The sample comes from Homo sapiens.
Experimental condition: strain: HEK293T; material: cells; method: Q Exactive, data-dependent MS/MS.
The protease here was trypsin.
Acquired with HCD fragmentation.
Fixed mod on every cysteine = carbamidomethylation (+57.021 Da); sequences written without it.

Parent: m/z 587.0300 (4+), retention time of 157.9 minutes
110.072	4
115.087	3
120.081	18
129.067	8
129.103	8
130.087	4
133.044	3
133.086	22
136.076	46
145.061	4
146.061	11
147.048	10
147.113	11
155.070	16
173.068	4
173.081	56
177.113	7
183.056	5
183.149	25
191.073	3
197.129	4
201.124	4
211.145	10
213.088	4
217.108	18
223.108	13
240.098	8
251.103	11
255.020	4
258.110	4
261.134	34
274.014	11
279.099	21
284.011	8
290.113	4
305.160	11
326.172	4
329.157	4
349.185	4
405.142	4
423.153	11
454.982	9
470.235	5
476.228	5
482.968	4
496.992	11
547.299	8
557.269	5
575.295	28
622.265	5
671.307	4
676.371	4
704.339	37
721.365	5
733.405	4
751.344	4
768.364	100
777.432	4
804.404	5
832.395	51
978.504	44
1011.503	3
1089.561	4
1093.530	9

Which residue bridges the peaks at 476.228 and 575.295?
Observed difference: 99.067. Matching residue: valine (V). Residue mass: 99.068.

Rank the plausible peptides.
1. DGRFVEQLGSYDPLPNSHGEK (confidence 90%)

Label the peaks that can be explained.
imm H 110.072, imm F 120.081, y1-H2O 129.103, y1-NH3 130.087, imm Y 136.076, a2 145.061, y1 147.113, int(PL-CO) 183.149, int(PL) 211.145, int(DP) 213.088, int(SY-CO) 223.108, int(EQ-H2O) 240.098, int(SY) 251.103, int(EQ) 258.110, int(YD) 279.099, int(DPL) 326.172, b3 329.157, int(GSYD) 423.153, y4 470.235, b4 476.228, a5 547.299, y5 557.269, b5 575.295, y6 671.307, b6 704.339, y7-NH3 751.344, y7 768.364, a7 804.404, b7 832.395, y9 978.504, y10 1093.530

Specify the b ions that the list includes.
b3, b4, b5, b6 and b7.

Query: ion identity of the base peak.
The peak at m/z 768.364 is y7: the last 7 residues (PNSHGEK), charge 1+.